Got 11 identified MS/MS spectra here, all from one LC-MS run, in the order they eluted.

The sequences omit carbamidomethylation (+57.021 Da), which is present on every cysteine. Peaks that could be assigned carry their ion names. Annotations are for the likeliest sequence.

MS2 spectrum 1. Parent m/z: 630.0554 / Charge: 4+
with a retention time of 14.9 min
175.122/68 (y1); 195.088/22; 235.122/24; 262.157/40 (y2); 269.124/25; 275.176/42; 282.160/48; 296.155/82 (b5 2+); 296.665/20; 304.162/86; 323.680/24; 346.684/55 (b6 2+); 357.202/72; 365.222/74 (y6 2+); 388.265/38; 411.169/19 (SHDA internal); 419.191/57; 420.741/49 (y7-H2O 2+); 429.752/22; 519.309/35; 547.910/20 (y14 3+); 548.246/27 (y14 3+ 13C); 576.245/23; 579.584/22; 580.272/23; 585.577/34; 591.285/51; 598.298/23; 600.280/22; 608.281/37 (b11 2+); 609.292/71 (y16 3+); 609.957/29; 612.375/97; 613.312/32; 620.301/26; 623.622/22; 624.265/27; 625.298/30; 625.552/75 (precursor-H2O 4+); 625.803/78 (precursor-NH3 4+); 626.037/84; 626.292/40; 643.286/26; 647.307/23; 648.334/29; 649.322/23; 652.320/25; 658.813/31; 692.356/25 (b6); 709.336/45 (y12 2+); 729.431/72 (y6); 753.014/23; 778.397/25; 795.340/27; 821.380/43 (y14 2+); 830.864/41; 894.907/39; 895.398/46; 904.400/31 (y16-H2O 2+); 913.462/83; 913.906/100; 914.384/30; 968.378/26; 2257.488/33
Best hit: RAEPHTPSSHDAEEDEPLKESR (0.90)
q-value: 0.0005

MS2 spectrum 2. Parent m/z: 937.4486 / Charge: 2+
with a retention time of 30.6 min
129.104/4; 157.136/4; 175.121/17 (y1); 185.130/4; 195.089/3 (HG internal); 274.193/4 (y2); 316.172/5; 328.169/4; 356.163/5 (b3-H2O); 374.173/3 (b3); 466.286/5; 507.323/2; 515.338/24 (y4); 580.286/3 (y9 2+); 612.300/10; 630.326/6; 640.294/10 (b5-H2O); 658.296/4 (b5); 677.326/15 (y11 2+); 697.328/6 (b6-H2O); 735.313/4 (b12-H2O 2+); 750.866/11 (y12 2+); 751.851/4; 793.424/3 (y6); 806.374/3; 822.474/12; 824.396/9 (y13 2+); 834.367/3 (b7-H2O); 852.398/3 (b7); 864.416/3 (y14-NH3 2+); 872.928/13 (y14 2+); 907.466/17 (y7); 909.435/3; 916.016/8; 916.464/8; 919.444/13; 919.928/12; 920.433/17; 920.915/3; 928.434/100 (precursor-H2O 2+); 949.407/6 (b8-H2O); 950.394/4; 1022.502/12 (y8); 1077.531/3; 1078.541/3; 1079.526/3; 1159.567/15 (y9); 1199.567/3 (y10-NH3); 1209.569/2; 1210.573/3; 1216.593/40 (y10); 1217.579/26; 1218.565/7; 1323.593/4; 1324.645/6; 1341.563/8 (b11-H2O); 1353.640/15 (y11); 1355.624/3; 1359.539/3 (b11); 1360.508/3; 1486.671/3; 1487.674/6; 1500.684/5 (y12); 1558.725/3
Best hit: EPFFHGHDNYDQLVR (0.99)
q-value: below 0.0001

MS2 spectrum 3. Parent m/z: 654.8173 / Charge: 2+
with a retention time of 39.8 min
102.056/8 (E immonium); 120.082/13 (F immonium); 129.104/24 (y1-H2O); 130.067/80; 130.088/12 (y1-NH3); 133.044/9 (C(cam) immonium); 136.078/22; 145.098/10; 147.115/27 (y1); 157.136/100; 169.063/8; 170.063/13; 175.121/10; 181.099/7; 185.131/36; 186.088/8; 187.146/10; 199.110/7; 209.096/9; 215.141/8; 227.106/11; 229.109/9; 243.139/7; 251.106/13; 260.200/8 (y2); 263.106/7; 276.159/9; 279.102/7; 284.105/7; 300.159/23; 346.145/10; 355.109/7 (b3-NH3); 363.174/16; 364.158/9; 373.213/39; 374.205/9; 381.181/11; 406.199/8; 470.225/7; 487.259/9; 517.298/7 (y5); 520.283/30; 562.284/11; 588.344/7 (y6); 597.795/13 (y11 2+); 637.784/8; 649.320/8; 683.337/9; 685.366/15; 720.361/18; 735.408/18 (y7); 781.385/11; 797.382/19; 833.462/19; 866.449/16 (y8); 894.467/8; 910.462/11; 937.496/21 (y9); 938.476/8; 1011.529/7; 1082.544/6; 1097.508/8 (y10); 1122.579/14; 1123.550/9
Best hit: NPCAMFAAGEIK (0.99)
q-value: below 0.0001

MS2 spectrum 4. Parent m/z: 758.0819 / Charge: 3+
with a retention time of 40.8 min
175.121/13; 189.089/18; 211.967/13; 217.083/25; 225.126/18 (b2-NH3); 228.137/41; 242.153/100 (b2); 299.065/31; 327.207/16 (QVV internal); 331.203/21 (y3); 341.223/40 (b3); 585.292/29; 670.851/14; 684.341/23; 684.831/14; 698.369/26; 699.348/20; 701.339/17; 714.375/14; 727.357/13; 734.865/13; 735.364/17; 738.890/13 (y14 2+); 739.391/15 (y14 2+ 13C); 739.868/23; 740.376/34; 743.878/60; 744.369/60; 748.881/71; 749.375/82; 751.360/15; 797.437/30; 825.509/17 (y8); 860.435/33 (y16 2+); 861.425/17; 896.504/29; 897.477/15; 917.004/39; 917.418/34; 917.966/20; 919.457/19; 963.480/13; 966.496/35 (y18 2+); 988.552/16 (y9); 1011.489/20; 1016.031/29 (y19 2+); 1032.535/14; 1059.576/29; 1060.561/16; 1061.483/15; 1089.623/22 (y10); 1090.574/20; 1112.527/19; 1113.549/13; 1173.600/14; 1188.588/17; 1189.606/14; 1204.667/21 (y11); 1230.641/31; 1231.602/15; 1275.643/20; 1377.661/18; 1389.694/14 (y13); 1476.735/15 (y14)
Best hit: LQVVLNESNADTYAGRPLPSK (0.90)
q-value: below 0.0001

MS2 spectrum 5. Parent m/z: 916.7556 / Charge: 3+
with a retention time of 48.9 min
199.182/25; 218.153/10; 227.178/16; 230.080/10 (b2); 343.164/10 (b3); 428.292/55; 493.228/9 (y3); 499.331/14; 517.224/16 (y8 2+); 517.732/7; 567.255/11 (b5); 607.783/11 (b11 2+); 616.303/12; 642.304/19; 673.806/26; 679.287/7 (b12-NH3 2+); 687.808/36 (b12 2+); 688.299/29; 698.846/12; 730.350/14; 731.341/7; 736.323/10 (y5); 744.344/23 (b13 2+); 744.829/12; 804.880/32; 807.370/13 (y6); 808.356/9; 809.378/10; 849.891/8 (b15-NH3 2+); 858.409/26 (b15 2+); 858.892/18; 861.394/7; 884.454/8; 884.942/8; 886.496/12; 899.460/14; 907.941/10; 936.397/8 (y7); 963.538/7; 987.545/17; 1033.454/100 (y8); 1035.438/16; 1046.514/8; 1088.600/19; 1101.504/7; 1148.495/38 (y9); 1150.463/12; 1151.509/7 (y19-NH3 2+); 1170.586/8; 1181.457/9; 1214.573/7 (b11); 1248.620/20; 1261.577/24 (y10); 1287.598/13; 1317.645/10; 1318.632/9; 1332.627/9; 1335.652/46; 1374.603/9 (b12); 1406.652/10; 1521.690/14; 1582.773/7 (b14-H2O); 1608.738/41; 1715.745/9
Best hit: NDLSHPIHADNCLLDPEANECWK (0.90)
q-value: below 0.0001

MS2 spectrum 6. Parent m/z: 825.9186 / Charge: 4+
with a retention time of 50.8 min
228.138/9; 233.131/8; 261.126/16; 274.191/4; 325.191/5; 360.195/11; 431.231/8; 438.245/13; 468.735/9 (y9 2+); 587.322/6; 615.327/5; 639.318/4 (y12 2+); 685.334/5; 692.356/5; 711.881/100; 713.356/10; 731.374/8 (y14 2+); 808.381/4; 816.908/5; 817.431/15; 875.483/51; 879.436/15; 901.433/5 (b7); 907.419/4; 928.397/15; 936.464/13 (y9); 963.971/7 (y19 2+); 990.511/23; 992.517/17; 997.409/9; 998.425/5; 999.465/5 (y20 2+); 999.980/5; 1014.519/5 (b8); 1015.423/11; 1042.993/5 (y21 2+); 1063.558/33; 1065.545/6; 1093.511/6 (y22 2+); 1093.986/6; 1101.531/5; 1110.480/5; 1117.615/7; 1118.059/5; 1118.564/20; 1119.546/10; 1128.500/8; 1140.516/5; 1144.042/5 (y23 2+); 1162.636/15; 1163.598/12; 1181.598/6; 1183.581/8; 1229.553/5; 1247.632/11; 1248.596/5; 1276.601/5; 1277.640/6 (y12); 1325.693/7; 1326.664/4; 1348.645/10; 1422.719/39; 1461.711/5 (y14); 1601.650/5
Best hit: KEIQWESLTTSAAEGAHPSPLMPHENPASGK (0.90)
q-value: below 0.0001

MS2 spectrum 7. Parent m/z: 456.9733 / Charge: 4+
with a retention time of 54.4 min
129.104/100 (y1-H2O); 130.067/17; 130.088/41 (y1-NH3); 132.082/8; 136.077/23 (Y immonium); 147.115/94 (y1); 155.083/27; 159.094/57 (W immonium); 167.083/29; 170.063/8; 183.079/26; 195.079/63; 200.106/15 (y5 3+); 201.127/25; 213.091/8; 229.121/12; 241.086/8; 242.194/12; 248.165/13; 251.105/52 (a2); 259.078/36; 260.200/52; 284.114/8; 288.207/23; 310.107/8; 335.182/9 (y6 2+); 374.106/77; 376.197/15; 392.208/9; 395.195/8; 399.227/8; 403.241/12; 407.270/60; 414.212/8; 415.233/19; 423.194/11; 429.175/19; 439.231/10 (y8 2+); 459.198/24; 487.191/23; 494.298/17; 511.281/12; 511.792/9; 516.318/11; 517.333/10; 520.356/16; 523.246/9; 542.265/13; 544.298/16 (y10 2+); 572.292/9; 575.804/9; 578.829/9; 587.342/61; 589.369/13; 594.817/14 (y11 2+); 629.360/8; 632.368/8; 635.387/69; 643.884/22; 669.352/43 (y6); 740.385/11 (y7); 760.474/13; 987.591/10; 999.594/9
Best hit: DYDGWTPLHAAAHWGK (0.90)
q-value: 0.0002
Looks chimeric with: AQNDLIWNIKDELKK, 4+, precursor 457.76. Ions: 429.175 -> b4, 542.265 -> b5, 632.368 -> y5, 987.591 -> y8

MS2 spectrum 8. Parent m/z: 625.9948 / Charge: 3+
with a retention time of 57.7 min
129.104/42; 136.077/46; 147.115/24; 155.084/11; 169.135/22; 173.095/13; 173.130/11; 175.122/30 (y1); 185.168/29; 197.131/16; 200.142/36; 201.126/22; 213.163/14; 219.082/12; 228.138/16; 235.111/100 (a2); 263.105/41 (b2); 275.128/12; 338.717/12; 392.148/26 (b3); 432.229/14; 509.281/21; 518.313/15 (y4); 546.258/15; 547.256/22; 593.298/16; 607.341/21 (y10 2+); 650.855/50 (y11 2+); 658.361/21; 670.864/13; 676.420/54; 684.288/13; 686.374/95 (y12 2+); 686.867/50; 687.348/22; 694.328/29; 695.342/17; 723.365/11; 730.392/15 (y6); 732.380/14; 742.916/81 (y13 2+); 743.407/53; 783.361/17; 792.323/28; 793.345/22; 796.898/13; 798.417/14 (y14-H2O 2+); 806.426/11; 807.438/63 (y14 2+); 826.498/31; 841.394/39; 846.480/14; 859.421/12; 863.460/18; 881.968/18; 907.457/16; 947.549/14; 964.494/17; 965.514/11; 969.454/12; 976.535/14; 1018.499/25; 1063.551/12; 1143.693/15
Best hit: DFELASAQQRPDMVLR (0.90)
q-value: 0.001
Looks chimeric with: HHGDVMDLQFFDQER, 3+, precursor 625.29. Ions: 275.128 -> b2, 432.229 -> y3, 547.256 -> y4, 694.328 -> y5, 792.323 -> b7, 841.394 -> y6, 969.454 -> y7

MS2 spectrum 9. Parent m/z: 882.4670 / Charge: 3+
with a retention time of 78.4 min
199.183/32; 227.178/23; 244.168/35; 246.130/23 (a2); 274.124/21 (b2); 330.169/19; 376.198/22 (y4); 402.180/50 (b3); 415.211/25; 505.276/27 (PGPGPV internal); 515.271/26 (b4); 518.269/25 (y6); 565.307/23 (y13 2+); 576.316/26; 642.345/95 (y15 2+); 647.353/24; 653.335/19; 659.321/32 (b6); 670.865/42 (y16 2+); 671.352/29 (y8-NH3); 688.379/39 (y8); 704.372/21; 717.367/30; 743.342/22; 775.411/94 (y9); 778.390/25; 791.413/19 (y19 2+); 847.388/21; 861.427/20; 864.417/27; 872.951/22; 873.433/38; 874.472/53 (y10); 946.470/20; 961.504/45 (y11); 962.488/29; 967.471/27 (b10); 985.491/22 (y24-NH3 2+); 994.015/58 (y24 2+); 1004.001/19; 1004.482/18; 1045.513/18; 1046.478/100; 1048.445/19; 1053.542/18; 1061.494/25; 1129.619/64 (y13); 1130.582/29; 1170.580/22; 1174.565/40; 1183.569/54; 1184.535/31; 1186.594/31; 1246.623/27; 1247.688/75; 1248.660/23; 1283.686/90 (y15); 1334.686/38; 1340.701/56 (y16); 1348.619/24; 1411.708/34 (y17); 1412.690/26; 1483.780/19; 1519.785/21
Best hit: CLQLGSPGPGPVAAGPGPASVSGLAAGSGR (0.99)
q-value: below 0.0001

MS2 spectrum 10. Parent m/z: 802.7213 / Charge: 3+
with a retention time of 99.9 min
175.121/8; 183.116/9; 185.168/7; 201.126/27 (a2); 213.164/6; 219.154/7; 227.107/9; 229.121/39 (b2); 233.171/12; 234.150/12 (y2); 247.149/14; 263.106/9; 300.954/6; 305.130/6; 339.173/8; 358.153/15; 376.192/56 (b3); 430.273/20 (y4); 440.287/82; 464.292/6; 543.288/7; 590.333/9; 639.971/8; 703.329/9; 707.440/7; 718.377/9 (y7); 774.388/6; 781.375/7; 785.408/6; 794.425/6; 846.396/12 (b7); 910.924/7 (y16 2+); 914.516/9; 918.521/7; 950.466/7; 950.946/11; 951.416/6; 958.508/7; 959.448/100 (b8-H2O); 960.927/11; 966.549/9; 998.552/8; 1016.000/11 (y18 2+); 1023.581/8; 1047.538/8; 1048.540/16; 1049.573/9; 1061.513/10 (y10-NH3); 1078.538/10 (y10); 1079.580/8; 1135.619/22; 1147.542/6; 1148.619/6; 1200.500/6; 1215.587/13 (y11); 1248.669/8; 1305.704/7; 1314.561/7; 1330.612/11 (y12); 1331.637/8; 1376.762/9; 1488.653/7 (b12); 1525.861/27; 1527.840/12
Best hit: LDFLPEMMVDHCSLNSSPVSK (0.90)
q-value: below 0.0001

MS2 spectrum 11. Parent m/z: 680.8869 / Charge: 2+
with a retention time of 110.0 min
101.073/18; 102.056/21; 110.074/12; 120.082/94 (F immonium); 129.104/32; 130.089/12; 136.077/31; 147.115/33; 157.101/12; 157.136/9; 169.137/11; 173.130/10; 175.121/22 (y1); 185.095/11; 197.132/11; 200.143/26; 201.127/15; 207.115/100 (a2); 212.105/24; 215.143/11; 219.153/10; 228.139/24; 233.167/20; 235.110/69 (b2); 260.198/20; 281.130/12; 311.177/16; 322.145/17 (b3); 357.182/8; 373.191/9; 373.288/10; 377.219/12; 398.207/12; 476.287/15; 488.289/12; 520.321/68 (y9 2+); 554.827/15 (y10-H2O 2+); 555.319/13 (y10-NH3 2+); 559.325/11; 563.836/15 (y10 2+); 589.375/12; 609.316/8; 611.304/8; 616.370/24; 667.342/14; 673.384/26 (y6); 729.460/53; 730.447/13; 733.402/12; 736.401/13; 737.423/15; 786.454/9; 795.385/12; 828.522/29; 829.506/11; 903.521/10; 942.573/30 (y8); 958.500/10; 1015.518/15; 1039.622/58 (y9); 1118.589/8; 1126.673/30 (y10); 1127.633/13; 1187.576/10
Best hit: FSSPRLSARPSR (0.95)
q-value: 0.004

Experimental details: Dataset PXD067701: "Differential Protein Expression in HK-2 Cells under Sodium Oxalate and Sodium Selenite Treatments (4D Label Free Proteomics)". Organism(s): Homo sapiens. Human proximal tubular HK-2 cells were exposed to sodium oxalate (with sodium selenite also studied) to investigate oxalate-induced injury and ferroptosis by label-free proteomics. These runs hold untreated HK-2 cells and sodium oxalate-treated cells, three replicates each. The sample: strain: HK-2; material: cells; treatment: sodium oxalate. Protease for the digest: trypsin. Acquisition details: instrument Q Exactive, fragmentation HCD.